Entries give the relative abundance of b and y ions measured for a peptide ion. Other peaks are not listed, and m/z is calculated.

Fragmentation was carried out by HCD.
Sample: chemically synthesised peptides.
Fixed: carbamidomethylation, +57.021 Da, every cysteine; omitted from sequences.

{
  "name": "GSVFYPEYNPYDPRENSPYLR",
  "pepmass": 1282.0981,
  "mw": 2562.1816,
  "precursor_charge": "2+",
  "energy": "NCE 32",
  "mz_values": [175.119, 244.129, 391.198, 548.319, 554.261, 749.394, 780.356, 892.424, 943.420, 1057.463, 1131.591, 1432.606],
  "intensity_values": [114, 45, 114, 45, 45, 45, 23, 23, 45, 68, 1000, 91],
  "ann": ["y_1", "b_3", "b_4", "y_4", "b_5", "y_6", "b_7", "y_14 2+", "b_8", "b_9", "y_9", "b_12"]
}

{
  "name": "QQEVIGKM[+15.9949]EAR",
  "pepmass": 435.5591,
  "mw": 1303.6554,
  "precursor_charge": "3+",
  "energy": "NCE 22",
  "mz_values": [175.119, 246.156, 257.124, 261.621, 325.668, 354.179, 375.199, 410.721, 460.255, 485.235, 522.234, 524.776, 588.806, 707.350],
  "intensity_values": [10, 101, 30, 30, 51, 1000, 51, 1000, 323, 10, 91, 434, 40, 30],
  "ann": ["y_1", "y_2", "b_2", "y_4 2+", "y_5 2+", "y_6 2+", "y_3", "y_7 2+", "y_8 2+", "b_4", "y_4", "y_9 2+", "y_10 2+", "y_6"]
}

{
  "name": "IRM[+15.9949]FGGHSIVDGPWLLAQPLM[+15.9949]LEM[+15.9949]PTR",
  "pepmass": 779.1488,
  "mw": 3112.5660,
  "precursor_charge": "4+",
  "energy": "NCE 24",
  "mz_values": [175.119, 373.219, 520.255, 523.926, 560.280, 561.621, 599.315, 615.308, 622.994, 624.310, 643.819, 649.297, 692.346, 716.370, 762.381, 785.385, 841.927, 898.469, 909.417, 933.988, 942.989, 998.017, 1022.501, 1119.554, 1247.612, 1318.649],
  "intensity_values": [95, 238, 95, 143, 905, 428, 238, 190, 95, 95, 95, 143, 95, 48, 190, 1000, 1000, 333, 190, 286, 48, 476, 95, 762, 143, 48],
  "ann": ["y_1", "y_3", "y_4", "b_14 3+", "y_9 2+", "b_15 3+", "b_16 3+", "b_11 2+", "b_17 3+", "y_10 2+", "b_12 2+", "y_5", "b_13 2+", "y_12 2+", "y_6", "b_14 2+", "b_15 2+", "b_16 2+", "y_7", "b_17 2+", "y_16 2+", "b_18 2+", "y_8", "y_9", "y_10", "y_11"]
}

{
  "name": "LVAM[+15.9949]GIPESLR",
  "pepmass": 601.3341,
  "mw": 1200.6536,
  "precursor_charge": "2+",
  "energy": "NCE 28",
  "mz_values": [175.119, 213.160, 284.197, 375.235, 431.232, 459.739, 488.254, 495.258, 544.792, 601.330, 714.414, 771.436, 918.471, 989.508],
  "intensity_values": [10, 130, 60, 20, 40, 30, 50, 150, 20, 1000, 30, 200, 70, 180],
  "ann": ["y_1", "b_2", "b_3", "y_3", "b_4", "y_8 2+", "b_5", "y_9 2+", "y_10 2+", "y_5", "y_6", "y_7", "y_8", "y_9"]
}

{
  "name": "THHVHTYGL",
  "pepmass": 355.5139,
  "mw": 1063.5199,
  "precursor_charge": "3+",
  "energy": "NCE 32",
  "mz_values": [132.102, 189.123, 238.124, 239.114, 306.654, 357.178, 376.173, 467.220, 475.241, 612.300, 713.348],
  "intensity_values": [590, 160, 100, 1000, 560, 300, 570, 50, 380, 160, 60],
  "ann": ["y_1", "y_2", "b_4 2+", "b_2", "b_5 2+", "b_6 2+", "b_3", "b_8 2+", "b_4", "b_5", "b_6"]
}

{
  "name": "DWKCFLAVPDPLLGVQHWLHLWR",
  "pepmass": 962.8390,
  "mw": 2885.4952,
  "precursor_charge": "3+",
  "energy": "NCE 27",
  "mz_values": [175.119, 302.114, 590.239, 666.360, 724.425, 827.970, 850.392, 910.505, 921.429, 934.010, 983.544, 1019.063, 1020.497, 1047.563, 1075.605, 1149.139, 1175.622, 1229.154, 1331.712, 1654.933],
  "intensity_values": [179, 107, 250, 107, 107, 964, 179, 179, 107, 1000, 500, 500, 143, 107, 250, 179, 143, 250, 179, 143],
  "ann": ["y_1", "b_2", "b_4", "y_10 2+", "y_5", "y_13 2+", "b_6", "y_6", "b_7", "y_15 2+", "y_16 2+", "y_17 2+", "b_8", "y_7", "y_18 2+", "y_19 2+", "y_8", "y_20 2+", "y_10", "y_13"]
}

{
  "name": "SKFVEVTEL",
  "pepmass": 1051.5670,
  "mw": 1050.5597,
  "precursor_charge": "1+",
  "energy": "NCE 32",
  "mz_values": [216.134, 261.145, 362.192, 363.203, 461.261, 462.271, 590.303, 591.314, 690.382, 791.430, 920.472],
  "intensity_values": [530, 60, 170, 620, 60, 700, 80, 940, 1000, 420, 420],
  "ann": ["b_2", "y_2", "y_3", "b_3", "y_4", "b_4", "y_5", "b_5", "b_6", "b_7", "b_8"]
}

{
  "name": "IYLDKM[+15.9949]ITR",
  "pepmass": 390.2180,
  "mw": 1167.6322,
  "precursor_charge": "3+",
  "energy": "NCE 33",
  "mz_values": [175.119, 276.167, 277.155, 332.694, 389.251, 390.208, 390.702, 446.750, 447.244, 528.281, 536.286, 664.381, 779.408, 780.396, 892.492],
  "intensity_values": [679, 509, 358, 679, 1000, 830, 302, 660, 283, 283, 736, 434, 755, 302, 94],
  "ann": ["y_1", "y_2", "b_2", "y_5 2+", "y_3", "y_6 2+", "b_6 2+", "y_7 2+", "b_7 2+", "y_8 2+", "y_4", "y_5", "y_6", "b_6", "y_7"]
}

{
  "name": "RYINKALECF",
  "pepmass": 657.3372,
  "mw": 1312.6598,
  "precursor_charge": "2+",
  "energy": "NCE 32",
  "mz_values": [166.086, 320.172, 326.117, 373.719, 430.261, 433.256, 455.159, 494.782, 547.299, 568.244, 574.798, 639.281, 675.394, 746.431, 767.376, 859.515, 881.419, 988.557, 1148.588],
  "intensity_values": [170, 60, 1000, 190, 160, 180, 100, 170, 340, 30, 300, 30, 420, 490, 50, 570, 30, 940, 30],
  "ann": ["y_1", "b_2", "y_2", "b_6 2+", "b_7 2+", "b_3", "y_3", "b_8 2+", "b_4", "y_4", "b_9 2+", "y_5", "b_5", "b_6", "y_6", "b_7", "y_7", "b_8", "b_9"]
}